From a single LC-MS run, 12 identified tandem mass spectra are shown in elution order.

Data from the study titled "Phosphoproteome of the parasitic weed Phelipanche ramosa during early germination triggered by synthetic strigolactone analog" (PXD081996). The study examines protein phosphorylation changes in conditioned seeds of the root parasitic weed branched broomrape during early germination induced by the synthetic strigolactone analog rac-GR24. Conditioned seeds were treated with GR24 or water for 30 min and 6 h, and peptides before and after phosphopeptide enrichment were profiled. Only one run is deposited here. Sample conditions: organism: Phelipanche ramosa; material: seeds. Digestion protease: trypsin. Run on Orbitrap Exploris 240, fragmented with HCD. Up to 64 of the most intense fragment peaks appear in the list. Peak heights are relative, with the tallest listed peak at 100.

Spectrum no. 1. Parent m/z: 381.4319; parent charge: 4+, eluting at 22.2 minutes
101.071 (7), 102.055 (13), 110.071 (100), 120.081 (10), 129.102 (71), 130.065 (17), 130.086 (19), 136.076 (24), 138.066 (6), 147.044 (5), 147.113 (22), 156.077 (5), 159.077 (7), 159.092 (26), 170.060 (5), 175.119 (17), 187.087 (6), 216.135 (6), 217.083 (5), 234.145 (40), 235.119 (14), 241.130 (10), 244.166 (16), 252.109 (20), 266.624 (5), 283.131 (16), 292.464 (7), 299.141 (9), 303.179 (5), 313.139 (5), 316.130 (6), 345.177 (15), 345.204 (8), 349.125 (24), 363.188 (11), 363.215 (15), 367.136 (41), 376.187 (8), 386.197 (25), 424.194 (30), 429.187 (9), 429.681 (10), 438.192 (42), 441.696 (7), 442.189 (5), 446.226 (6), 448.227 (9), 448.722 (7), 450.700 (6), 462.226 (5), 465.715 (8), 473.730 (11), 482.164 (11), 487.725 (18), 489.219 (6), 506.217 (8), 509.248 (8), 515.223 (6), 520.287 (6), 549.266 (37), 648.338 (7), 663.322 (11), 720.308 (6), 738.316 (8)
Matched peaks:
147.113 → y1 +K
234.145 → y2 +S
363.188 → y3 +E
549.266 → y4 +W
648.338 → y5 +V
386.197 → y9(3+)
252.109 → b2 +HN
367.136 → b3 +D
482.164 → b4 +D
738.316 → b6 +KQ
438.192 → b7(2+) +H
292.464 → b7(3+)
487.725 → b8(2+) +V
129.102 → y1-H2O
130.086 → y1-NH3
216.135 → y2-H2O
345.177 → y3-H2O
266.624 → y4-NH3(2+)
448.227 → y7-H2O(2+)
448.722 → y7-NH3(2+)
349.125 → b3-H2O
720.308 → b6-H2O
429.187 → b7-H2O(2+)
429.681 → b7-NH3(2+)
217.083 → int(ES)
316.130 → int(WE)
509.248 → int(DKQH)
101.071 → imm(Q)
102.055 → imm(E)
110.071 → imm(H)
159.092 → imm(W)
Putative peptide: HNDDKQHVWESK
Confidence: secure, 99%
Calculated mass: 1521.6961 Da; Bond coverage: 9 of 11

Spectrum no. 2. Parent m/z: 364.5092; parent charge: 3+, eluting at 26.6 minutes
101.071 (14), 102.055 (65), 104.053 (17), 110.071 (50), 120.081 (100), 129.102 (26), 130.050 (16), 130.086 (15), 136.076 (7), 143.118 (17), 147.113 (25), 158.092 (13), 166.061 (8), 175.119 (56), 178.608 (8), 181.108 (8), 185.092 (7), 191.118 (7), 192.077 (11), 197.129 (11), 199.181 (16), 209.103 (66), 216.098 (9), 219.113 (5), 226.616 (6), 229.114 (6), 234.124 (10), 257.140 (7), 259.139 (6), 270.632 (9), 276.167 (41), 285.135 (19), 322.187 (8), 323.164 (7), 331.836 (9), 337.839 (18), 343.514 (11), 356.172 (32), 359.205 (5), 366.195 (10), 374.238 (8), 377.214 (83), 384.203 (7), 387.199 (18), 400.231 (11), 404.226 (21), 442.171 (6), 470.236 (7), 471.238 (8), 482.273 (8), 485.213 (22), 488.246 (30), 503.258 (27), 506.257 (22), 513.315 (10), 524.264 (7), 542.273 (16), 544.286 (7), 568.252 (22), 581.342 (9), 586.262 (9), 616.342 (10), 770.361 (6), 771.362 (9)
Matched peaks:
175.119 → y1 +R
276.167 → y2 +T
377.214 → y3 +T
506.257 → y4 +E
209.103 → b2 +AH
356.172 → b3 +F
485.213 → b4 +E
586.262 → b5 +T
158.092 → y1-NH3
259.139 → y2-NH3
359.205 → y3-H2O
488.246 → y4-H2O
568.252 → b5-H2O
181.108 → a2
257.140 → int(HF-CO)
285.135 → int(HF)
102.055 → imm(E)
110.071 → imm(H)
120.081 → imm(F)
Putative peptide: AHFETETTR
Confidence: secure, 99%
Calculated mass: 1090.5043 Da; Bond coverage: 7 of 8

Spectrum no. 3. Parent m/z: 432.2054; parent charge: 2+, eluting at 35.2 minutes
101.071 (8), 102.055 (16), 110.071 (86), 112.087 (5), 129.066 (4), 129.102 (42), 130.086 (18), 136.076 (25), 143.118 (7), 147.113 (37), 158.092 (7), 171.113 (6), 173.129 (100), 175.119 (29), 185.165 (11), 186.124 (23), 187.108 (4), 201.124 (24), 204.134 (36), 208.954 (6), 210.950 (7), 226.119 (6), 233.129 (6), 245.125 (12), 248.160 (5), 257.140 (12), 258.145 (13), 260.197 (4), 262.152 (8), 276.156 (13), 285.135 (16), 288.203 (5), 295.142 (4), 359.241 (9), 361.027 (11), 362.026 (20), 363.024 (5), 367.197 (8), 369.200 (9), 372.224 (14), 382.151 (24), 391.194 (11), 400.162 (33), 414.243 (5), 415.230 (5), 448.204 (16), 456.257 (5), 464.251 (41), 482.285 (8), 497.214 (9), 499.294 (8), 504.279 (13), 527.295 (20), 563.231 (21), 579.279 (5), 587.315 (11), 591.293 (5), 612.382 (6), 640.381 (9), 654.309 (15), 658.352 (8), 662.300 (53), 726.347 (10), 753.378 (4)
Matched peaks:
147.113 → y1 +K
204.134 → y2 +G
367.197 → y3 +Y
464.251 → y4 +P
579.279 → y5 +D
726.347 → y6 +F
285.135 → b2 +HF
400.162 → b3 +D
497.214 → b4 +P
129.102 → y1-H2O
130.086 → y1-NH3
186.124 → y2-H2O
187.108 → y2-NH3
382.151 → b3-H2O
257.140 → a2
110.071 → imm(H)
136.076 → imm(Y)
Putative peptide: HFDPYGK
Confidence: secure, 99%
Calculated mass: 862.3974 Da; Bond coverage: 6 of 6

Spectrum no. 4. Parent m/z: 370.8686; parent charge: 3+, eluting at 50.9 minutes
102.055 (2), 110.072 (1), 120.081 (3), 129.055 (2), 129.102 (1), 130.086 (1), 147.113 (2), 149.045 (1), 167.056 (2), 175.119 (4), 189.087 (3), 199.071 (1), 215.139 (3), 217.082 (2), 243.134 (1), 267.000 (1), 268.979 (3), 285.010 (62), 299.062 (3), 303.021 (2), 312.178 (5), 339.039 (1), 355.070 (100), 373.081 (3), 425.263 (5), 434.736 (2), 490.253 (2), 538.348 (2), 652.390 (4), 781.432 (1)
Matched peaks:
175.119 → y1 +R
312.178 → y2 +H
425.263 → y3 +L
538.348 → y4 +L
652.390 → y5 +N
781.432 → y6 +E
434.736 → y7(2+) +S
243.134 → b2 +IE
490.253 → y8-H2O(2+)
215.139 → a2
102.055 → imm(E)
110.072 → imm(H)
Putative peptide: IESENLLHR
Confidence: probable, 90%
Calculated mass: 1109.5829 Da; Bond coverage: 7 of 8

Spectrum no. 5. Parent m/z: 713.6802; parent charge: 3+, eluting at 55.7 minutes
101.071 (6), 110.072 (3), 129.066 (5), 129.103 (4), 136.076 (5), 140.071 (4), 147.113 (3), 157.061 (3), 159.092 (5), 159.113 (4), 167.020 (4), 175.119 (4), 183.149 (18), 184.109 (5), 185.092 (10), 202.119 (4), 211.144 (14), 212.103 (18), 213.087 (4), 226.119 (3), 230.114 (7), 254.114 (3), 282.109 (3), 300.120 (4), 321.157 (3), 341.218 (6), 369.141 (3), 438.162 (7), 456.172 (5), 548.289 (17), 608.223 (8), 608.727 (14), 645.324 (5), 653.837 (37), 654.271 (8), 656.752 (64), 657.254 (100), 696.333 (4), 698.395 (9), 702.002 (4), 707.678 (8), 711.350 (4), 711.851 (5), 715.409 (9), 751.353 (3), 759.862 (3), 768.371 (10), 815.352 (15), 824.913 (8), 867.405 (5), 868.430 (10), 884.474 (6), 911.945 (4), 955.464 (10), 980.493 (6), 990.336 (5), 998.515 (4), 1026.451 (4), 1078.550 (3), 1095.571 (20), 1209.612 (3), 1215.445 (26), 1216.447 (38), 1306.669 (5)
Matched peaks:
147.113 → y1 +K
341.218 → y3 +PP
698.395 → y6 +SNR
884.474 → y7 +W
998.515 → y8 +N
1095.571 → y9 +P
548.289 → y9(2+)
1209.612 → y10 +N
1306.669 → y11 +P
653.837 → y11(2+)
711.350 → y12(2+) +D
768.371 → y13(2+) +N
824.913 → y14(2+) +L
868.430 → y15(2+) +S
911.945 → y16(2+) +S
955.464 → y17(2+) +S
230.114 → b2 +QT
129.103 → y1-H2O
1078.550 → y9-NH3
645.324 → y11-NH3(2+)
759.862 → y13-NH3(2+)
212.103 → b2-H2O
213.087 → b2-NH3
300.120 → b3-NH3
815.352 → b8-H2O
1026.451 → b10-H2O
101.071 → a1
202.119 → a2
707.678 → p-H2O(3+)
159.092 → imm(W)
711.851 → y12(2+) iso1
Putative peptide: QTSSSLNDPNPNWSNRPPK
Confidence: secure, 99%
Calculated mass: 2138.0141 Da; Bond coverage: 14 of 18

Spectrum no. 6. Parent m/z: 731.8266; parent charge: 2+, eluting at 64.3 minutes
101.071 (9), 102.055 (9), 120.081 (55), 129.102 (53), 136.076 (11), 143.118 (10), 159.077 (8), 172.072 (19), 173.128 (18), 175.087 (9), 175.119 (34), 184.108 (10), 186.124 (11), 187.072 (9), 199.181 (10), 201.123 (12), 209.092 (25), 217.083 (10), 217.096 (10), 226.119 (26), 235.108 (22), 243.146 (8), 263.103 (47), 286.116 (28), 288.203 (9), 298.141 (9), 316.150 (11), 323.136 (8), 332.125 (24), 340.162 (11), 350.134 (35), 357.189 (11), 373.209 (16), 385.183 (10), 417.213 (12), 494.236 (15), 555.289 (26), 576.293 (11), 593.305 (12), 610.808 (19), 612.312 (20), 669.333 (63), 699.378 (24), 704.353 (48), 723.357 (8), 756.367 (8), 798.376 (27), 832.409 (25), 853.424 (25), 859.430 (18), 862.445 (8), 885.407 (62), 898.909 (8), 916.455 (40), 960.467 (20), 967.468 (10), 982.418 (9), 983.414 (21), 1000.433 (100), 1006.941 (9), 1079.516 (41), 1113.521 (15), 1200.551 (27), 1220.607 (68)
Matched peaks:
175.119 → y1 +R
555.289 → y5
612.312 → y6 +G
669.333 → y7 +G
798.376 → y8 +E
885.407 → y9 +S
1000.433 → y10 +D
1113.521 → y11 +L
1200.551 → y12 +S
263.103 → b2 +FD
350.134 → b3 +S
982.418 → y10-H2O
983.414 → y10-NH3
332.125 → b3-H2O
235.108 → a2
159.077 → int(EG-CO)
173.128 → int(SL-CO)
187.072 → int(EG)
201.123 → int(SL)
217.083 → int(SE)
298.141 → int(DSL-H2O)
316.150 → int(DSL)
102.055 → imm(E)
120.081 → imm(F)
Putative peptide: FDSLDSEGGPGPER
Confidence: secure, 99%
Calculated mass: 1461.6372 Da; Bond coverage: 9 of 13

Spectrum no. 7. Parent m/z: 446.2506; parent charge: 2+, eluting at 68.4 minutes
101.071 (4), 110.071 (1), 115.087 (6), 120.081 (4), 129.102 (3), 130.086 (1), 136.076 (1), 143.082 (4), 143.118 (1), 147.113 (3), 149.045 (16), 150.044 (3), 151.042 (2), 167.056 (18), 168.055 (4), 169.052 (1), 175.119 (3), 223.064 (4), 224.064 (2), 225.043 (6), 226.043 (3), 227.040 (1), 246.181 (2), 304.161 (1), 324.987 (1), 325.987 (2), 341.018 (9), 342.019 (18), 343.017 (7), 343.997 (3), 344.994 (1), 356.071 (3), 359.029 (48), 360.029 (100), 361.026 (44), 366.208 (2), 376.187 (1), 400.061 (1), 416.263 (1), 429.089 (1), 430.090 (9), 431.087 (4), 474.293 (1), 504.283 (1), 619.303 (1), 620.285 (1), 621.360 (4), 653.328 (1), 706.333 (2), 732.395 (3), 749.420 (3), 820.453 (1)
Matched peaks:
147.113 → y1 +K
246.181 → y2 +V
474.293 → y4 +DL
621.360 → y5 +F
749.420 → y6 +Q
820.453 → y7 +A
143.082 → b2 +AA
129.102 → y1-H2O
130.086 → y1-NH3
732.395 → y6-NH3
366.208 → y6-H2O(2+)
115.087 → a2
101.071 → imm(Q)
120.081 → imm(F)
Putative peptide: AAQFDLVK
Confidence: probable, 90%
Calculated mass: 890.4862 Da; Bond coverage: 6 of 7

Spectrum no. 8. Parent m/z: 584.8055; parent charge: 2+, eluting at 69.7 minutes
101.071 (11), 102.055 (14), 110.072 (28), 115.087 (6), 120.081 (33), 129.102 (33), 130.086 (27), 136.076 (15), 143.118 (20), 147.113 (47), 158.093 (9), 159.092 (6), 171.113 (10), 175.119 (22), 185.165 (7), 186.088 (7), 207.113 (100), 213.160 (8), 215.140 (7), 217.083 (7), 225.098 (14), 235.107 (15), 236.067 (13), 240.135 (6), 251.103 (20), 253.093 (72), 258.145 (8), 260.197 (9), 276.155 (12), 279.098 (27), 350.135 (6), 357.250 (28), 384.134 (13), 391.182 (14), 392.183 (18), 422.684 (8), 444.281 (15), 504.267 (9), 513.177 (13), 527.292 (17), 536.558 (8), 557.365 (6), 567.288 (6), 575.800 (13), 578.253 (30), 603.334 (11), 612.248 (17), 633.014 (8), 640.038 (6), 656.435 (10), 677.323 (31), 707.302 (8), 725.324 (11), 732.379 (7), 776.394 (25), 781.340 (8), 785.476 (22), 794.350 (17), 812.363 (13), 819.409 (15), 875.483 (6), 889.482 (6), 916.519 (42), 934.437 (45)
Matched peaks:
147.113 → y1 +K
260.197 → y2 +I
357.250 → y3 +P
444.281 → y4 +S
557.365 → y5 +L
656.435 → y6 +V
785.476 → y7 +E
916.519 → y8 +M
527.292 → y9(2+) +H
253.093 → b2 +DH
384.134 → b3 +M
513.177 → b4 +E
612.248 → b5 +V
725.324 → b6 +L
812.363 → b7 +S
129.102 → y1-H2O
130.086 → y1-NH3
794.350 → b7-H2O
225.098 → a2
575.800 → p-H2O(2+)
102.055 → imm(E)
110.072 → imm(H)
Putative peptide: DHMEVLSPIK
Confidence: secure, 99%
Calculated mass: 1167.5958 Da; Bond coverage: 9 of 9

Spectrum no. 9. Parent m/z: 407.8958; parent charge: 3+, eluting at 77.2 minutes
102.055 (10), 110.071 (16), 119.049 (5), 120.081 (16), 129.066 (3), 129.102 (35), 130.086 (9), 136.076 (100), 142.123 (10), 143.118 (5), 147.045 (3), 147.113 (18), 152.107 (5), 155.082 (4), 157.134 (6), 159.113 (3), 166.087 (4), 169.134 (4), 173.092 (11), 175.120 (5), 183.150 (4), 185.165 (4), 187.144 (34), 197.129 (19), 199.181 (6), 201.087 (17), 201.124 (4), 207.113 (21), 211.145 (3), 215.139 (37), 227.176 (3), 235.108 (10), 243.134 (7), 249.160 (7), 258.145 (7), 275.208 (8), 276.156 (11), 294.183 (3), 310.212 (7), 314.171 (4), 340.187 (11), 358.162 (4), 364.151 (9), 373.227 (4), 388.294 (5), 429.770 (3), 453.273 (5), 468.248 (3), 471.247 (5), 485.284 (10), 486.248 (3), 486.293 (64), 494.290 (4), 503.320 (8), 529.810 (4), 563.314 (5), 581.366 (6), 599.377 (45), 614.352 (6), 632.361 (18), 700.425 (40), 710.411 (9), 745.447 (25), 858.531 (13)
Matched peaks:
147.113 → y1 +K
275.208 → y2 +K
388.294 → y3 +L
503.320 → y4 +D
632.361 → y5 +E
745.447 → y6 +L
373.227 → y6(2+)
858.531 → y7 +I
429.770 → y7(2+)
494.290 → y8(2+) +E
529.810 → y9(2+) +A
235.108 → b2 +YA
364.151 → b3 +E
129.102 → y1-H2O
130.086 → y1-NH3
486.293 → y4-NH3
614.352 → y5-H2O
485.284 → y8-H2O(2+)
207.113 → a2
173.092 → int(AE-CO)
199.181 → int(IL-CO)
201.087 → int(AE)
215.139 → int(EI-CO)
227.176 → int(IL)
243.134 → int(EI)
314.171 → int(AEI)
358.162 → int(LED)
471.247 → int(ILED)
102.055 → imm(E)
136.076 → imm(Y)
Putative peptide: YAEILEDLKK
Confidence: secure, 99%
Calculated mass: 1220.6653 Da; Bond coverage: 9 of 9

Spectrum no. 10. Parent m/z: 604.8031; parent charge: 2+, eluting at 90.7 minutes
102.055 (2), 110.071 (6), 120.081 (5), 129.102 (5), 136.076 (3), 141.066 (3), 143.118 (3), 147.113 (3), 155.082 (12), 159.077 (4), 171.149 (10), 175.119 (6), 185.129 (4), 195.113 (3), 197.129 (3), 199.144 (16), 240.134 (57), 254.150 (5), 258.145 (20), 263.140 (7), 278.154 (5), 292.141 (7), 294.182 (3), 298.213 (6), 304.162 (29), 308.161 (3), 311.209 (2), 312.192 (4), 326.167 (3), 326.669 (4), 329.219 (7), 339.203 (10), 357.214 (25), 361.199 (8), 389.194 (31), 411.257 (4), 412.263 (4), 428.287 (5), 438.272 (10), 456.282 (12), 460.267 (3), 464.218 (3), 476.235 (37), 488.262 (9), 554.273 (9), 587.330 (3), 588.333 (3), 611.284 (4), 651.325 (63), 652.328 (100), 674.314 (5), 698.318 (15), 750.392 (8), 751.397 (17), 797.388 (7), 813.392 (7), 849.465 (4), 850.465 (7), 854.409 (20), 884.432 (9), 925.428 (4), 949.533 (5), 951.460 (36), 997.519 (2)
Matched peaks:
147.113 → y1 +K
278.154 → y2 +M
464.218 → y4 +GE
611.284 → y5 +F
698.318 → y6 +S
797.388 → y7 +V
854.409 → y8 +G
951.460 → y9 +P
476.235 → y9(2+)
258.145 → b3 +GSI
129.102 → y1-H2O
240.134 → b3-H2O
254.150 → int(PGV)
102.055 → imm(E)
120.081 → imm(F)
Putative peptide: GSIPGVSFGEMK
Confidence: secure, 99%
Calculated mass: 1207.5907 Da; Bond coverage: 8 of 11

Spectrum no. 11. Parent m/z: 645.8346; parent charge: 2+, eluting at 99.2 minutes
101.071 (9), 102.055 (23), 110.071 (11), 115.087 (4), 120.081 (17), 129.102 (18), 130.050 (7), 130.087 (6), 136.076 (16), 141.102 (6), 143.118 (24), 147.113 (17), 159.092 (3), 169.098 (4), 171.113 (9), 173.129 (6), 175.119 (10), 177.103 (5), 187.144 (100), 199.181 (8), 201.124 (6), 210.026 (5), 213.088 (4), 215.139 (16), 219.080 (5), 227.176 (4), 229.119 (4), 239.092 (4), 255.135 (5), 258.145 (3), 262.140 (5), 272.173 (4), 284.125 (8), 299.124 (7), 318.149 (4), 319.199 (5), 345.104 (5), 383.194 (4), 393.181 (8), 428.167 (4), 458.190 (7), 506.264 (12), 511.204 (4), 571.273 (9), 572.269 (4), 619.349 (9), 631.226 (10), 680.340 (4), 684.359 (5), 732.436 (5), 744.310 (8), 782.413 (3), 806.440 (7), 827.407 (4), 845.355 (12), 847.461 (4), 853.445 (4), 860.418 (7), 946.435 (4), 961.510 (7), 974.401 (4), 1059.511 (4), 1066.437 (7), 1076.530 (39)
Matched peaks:
147.113 → y1 +K
262.140 → y2 +D
393.181 → y3 +M
506.264 → y4 +L
619.349 → y5 +L
732.436 → y6 +I
847.461 → y7 +D
961.510 → y8 +N
1076.530 → y9 +D
215.139 → b2 +TI
129.102 → y1-H2O
130.087 → y1-NH3
1059.511 → y9-NH3
187.144 → a2
345.104 → int(DND)
458.190 → int(IDND)
Putative peptide: TIDNDILLMDK
Confidence: secure, 99%
Calculated mass: 1289.6537 Da; Bond coverage: 9 of 10

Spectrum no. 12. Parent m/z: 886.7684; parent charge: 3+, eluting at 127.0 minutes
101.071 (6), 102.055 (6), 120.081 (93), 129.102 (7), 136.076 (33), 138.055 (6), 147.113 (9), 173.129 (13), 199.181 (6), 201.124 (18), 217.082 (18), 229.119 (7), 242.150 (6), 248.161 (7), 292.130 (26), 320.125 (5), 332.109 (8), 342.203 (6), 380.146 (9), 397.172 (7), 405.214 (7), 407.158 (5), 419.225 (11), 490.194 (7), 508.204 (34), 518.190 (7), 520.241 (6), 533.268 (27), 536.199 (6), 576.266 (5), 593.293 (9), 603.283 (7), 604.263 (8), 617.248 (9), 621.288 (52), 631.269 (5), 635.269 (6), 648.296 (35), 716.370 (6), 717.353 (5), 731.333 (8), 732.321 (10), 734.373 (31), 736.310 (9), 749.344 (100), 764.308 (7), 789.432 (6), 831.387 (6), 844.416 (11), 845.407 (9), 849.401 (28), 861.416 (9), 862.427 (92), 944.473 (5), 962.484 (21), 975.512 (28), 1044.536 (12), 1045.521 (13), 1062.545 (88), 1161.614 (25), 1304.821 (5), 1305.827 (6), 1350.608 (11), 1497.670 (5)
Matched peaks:
147.113 → y1 +K
248.161 → y2 +T
419.225 → y4 +GN
533.268 → y5 +N
648.296 → y6 +D
749.344 → y7 +T
862.427 → y8 +L
975.512 → y9 +L
1062.545 → y10 +S
1161.614 → y11 +V
217.082 → b2 +TD
380.146 → b3 +Y
508.204 → b4 +Q
621.288 → b5 +L
734.373 → b6 +I
849.401 → b7 +D
962.484 → b8 +I
1350.608 → b12
1497.670 → b13 +F
129.102 → y1-H2O
631.269 → y6-NH3
731.333 → y7-H2O
732.321 → y7-NH3
844.416 → y8-H2O
845.407 → y8-NH3
1044.536 → y10-H2O
1045.521 → y10-NH3
490.194 → b4-H2O
603.283 → b5-H2O
604.263 → b5-NH3
717.353 → b6-NH3
831.387 → b7-H2O
944.473 → b8-H2O
593.293 → a5
173.129 → int(IS-CO)
201.124 → int(IS)
229.119 → int(ID)
242.150 → int(QL)
292.130 → int(YQ)
320.125 → int(DGF)
332.109 → int(SED)
342.203 → int(LID)
405.214 → int(YQL)
407.158 → int(DYQ)
520.241 → int(DYQL)
101.071 → imm(Q)
102.055 → imm(E)
120.081 → imm(F)
136.076 → imm(Y)
Putative peptide: TDYQLIDISEDGFVSLLTDNGNTK
Confidence: secure, 99%
Calculated mass: 2657.2708 Da; Bond coverage: 18 of 23